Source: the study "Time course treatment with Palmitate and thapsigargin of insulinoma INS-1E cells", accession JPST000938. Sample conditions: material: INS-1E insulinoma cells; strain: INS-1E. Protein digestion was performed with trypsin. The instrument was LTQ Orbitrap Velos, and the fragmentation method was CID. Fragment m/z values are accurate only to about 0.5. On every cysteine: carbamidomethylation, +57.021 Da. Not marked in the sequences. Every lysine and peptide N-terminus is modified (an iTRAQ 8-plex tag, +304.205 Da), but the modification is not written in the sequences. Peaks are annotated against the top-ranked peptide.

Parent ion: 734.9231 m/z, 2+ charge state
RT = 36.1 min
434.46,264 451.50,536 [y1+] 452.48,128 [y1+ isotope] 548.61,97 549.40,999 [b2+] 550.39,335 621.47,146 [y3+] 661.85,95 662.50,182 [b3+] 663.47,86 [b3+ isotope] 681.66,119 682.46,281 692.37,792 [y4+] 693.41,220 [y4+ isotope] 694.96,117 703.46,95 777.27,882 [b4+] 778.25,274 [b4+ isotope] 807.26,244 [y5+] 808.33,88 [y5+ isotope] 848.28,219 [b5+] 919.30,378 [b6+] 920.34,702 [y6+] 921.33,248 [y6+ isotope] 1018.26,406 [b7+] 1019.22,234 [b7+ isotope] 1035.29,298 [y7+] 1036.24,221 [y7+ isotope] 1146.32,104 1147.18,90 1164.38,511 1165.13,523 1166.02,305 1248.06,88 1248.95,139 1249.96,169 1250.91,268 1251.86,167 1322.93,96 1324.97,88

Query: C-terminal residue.
Lysine [K].

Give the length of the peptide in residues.
Length: 8 residues.

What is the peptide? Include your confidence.
* EDIDAAVK | 99%

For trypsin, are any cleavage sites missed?
It has none.

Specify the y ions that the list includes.
y1, y3, y4, y5, y6 and y7.

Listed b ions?
b2, b3, b4, b5, b6 and b7.